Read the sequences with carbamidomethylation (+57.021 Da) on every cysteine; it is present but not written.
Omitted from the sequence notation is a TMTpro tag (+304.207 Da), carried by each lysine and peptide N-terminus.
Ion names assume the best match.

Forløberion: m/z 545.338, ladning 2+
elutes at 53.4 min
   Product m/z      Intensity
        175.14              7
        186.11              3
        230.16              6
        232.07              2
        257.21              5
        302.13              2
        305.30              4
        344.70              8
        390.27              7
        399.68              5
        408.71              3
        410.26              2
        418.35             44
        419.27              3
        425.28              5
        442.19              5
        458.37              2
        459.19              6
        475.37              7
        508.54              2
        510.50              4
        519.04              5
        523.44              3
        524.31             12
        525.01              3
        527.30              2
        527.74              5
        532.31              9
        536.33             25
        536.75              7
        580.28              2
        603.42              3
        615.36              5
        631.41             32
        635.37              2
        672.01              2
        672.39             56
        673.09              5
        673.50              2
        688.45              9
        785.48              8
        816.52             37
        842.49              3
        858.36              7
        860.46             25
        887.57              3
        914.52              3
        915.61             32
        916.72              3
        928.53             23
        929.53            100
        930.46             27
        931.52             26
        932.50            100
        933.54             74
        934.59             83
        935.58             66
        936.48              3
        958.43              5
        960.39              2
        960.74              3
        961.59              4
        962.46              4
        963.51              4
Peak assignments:
175.14 y1
230.16 y4(2+)
257.21 y2-17
390.27 a1
418.35 b1
419.27 b1 isotope
459.19 y4
475.37 b2
532.31 b3
536.33 p-18(2+)
603.42 a4
615.36 y6
631.41 b4
672.39 y7
688.45 b5
816.52 b6
887.57 a7
915.61 b7
916.72 b7 isotope
Peptide matches:
1. LGGVGQVR - 0.99
Modified residues: only the fixed ones
Molecular formula: C41[13C]7H85N13[15N]2O13
Monoisotopic mass: 1088.6627 Da
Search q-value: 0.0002
Measured neutral mass: 1088.661 Da
Stretches of unproven order: none

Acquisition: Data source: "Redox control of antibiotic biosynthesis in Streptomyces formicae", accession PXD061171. Biological source: Streptomyces formicae. Sample conditions: material: whole-cell biomass; medium: SFM agar; time: 5 days growth. Digestion enzyme: trypsin. Fragmentation was carried out by CID, with Orbitrap Eclipse as the instrument. Fragment masses are of low resolution, good to about 0.5 m/z.